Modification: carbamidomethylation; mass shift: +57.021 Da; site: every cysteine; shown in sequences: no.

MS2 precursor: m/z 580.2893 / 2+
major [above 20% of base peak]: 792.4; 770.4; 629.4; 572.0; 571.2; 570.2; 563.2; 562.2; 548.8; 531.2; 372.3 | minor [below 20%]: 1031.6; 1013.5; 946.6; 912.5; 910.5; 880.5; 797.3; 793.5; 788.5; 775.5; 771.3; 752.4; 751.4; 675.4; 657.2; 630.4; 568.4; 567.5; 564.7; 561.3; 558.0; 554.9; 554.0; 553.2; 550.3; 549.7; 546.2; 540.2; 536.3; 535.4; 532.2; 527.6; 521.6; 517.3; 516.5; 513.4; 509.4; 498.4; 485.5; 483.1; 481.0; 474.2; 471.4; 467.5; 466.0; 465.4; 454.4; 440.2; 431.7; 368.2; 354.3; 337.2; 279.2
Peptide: [Formyl]-TTHYGSLPQK
ID confidence: 0.55
Not ruled out: TT[Formyl]HYGSLPQK (confidence 0.15); T[Formyl]THYGSLPQK (confidence 0.15)
Too few site-determining ions to place the modification firmly.
Observed mass: 1158.564 Da
Fragment annotation (first sequence):
precursor-H2O 2+	571.2
b7-H2O	770.4
y6	629.4
y7	792.4
b5-H2O	570.2
b4	531.2
y3	372.3
b3	368.2
y8 2+	465.4
y6 isotope	630.4
b7	788.5
b6-H2O	657.2
y7 isotope	793.5
y4	485.5
b4-H2O	513.4
b7-H2O isotope	771.3
y3-H2O	354.3
y7-NH3	775.5
y8-NH3	912.5
b6	675.4
b4 isotope	532.2

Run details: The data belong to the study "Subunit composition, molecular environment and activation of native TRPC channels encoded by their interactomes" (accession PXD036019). Species in the dataset: Mus musculus and Rattus norvegicus. Experimental condition: material: brain plasma membrane-enriched fraction; genotype: TRPC6 knockout; extract: solubilised in ComplexioLyte CL-91. Enzyme: trypsin. Fragment m/z values are accurate only to about 0.5.